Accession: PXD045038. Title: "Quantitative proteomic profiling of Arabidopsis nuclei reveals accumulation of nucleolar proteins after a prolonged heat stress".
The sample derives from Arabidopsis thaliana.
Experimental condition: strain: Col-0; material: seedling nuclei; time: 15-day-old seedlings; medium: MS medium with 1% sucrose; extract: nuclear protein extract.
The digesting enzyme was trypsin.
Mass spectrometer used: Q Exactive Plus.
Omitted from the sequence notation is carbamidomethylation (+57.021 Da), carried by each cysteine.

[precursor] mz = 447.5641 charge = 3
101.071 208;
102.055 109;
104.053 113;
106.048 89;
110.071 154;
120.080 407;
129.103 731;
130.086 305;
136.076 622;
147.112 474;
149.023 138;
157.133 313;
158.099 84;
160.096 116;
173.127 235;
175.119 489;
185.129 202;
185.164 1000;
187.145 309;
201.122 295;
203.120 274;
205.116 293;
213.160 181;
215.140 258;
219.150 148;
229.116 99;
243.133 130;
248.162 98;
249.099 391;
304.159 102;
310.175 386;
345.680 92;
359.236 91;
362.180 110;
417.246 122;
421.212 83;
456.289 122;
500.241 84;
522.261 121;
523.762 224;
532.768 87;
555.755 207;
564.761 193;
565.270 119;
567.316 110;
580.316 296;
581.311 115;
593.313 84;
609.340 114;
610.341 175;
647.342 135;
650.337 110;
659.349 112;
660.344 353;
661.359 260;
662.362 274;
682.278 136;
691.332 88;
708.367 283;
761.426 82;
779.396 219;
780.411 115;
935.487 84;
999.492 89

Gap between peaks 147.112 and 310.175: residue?
Spacing 163.063 -> tyrosine (Y), residue mass 163.063.

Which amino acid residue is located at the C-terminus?
Lysine, i.e. K.

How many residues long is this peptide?
Peptide length = 11 residues.

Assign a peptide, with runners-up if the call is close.
- VIEGDLM[Oxidation]KEYK [0.98]

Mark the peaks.
102.055: imm E, 104.053: imm M, 129.103: y1-H2O, 130.086: y1-NH3, 136.076: imm Y, 147.112: y1, 185.164: a2, 213.160: b2, 310.175: y2, 421.212: y3-H2O, 500.241: y8++, 532.768: y9-CH4SO++, 555.755: y9-H2O++, 564.761: y9++, 567.316: y4, 999.492: y8

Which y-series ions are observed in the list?
y1, y2, y4, y8 and y9.

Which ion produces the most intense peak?
m/z 185.164 corresponds to a2, i.e. the first 2 residues (VI), charge 1+, minus CO.